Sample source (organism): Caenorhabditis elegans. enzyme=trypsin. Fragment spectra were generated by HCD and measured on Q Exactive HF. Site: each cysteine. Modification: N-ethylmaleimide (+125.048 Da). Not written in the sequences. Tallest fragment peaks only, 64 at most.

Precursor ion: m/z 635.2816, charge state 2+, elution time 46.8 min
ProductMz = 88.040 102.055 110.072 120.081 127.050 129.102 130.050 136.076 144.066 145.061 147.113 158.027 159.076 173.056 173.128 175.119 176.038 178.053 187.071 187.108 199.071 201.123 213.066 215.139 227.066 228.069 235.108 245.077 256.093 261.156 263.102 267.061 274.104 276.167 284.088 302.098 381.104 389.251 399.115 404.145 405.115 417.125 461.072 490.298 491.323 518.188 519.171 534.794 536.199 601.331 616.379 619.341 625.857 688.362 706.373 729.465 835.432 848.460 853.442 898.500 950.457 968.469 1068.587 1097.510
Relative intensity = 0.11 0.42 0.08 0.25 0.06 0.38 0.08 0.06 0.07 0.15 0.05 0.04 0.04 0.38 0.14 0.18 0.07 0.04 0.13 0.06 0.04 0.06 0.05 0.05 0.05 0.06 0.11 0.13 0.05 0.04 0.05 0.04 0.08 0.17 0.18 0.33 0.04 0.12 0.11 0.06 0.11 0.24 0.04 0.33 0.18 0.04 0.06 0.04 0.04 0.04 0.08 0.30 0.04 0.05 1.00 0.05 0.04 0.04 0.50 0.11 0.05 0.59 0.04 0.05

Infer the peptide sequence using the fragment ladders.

Precursor m/z 635.2816, charge 2+, neutral mass 1268.549 Da.

Series: y; read from: C-terminus; start: water plus a proton (19.018):
y1 175.119: +156.101 = R
y2 276.167: +101.048 = T
y3 389.251: +113.084 = L/I
y4 490.298: +101.047 = T
y5 619.341: +129.043 = E
y6 706.373: +87.032 = S
y7 853.442: +147.069 = F
y8 968.469: +115.027 = D
y9 1097.510: +129.041 = E
From the last y ion to the intact peptide (MH+): 172.05 = perhaps D + G (order unknown)

The b ions, taken from the N-terminus, build up from a proton (1.007):
b2 173.056: +172.049 = perhaps D + G (order unknown)
b3 302.098: +129.042 = E
b4 417.125: +115.027 = D

These steps get as far as [172.049 Da]EDFSETLTR, leaving the gaps open. Any L could be I.

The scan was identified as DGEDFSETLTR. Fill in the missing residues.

172.049: DG, 172.048 by calculation
The whole peptide comes to 1268.552 Da, against 1268.549 measured.

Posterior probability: 0.99
Ion assignments: 88.040 a1; 102.055 imm. E; 120.081 imm. F; 145.061 a2; 159.076 int GE-28; 173.056 b2; 175.119 y1; 187.071 int GE; 215.139 int TL; 227.066 int ED-18; 235.108 int FS; 245.077 int ED; 263.102 int DF; 274.104 a3; 276.167 y2; 284.088 b3-18; 302.098 b3; 389.251 y3; 399.115 b4-18; 417.125 b4; 490.298 y4; 601.331 y5-18; 619.341 y5; 688.362 y6-18; 706.373 y6; 835.432 y7-18; 853.442 y7; 950.457 y8-18; 968.469 y8; 1097.510 y9